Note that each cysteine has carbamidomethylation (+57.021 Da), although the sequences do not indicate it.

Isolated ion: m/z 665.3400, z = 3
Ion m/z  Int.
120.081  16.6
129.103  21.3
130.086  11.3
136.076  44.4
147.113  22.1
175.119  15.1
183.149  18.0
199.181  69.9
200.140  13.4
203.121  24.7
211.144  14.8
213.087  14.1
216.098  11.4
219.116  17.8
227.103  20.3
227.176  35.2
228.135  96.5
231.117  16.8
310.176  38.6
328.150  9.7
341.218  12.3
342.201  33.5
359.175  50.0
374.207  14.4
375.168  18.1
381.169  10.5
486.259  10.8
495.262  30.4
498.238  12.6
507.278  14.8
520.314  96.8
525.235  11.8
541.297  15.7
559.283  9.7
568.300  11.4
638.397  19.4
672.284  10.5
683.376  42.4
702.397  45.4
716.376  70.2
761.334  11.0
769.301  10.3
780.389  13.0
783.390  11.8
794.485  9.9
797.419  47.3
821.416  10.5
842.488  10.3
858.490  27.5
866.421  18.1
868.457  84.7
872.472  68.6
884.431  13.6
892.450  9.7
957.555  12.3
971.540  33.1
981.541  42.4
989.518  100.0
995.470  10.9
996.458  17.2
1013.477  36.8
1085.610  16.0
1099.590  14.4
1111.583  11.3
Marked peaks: [(147.113, "y1"), (310.176, "y2"), (520.314, "y4"), (683.376, "y5"), (797.419, "y6"), (868.457, "y7"), (981.541, "y8"), (227.176, "b2"), (342.201, "b3"), (568.300, "b5"), (783.390, "b7"), (884.431, "b8"), (1013.477, "b9"), (129.103, "y1-H2O"), (130.086, "y1-NH3"), (780.389, "y6-NH3"), (866.421, "b8-H2O"), (995.470, "b9-H2O"), (996.458, "b9-NH3"), (199.181, "a2"), (183.149, "int. PI-CO"), (211.144, "int. PI"), (213.087, "int. DP"), (216.098, "int. TN"), (227.103, "int. PQ(deam)"), (328.150, "int. PQ(deam)T"), (374.207, "int. YPI"), (375.168, "int. NYP"), (672.284, "int. PQ(deam)TNTE"), (136.076, "Y immonium")]
Putative IDs:
1. LLDPQ(deam)TNTEIANYPIYK (tentative, 60%)
2. LLDPQTN(deam)TEIANYPIYK (speculative, 35%)
Positional isomers that this scan does not fully resolve.
Species: Homo sapiens; Observed mass: 1992.998 Da

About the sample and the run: The sample was obtained from Homo sapiens. Protease used: trypsin. Tandem mass spectra were obtained by HCD.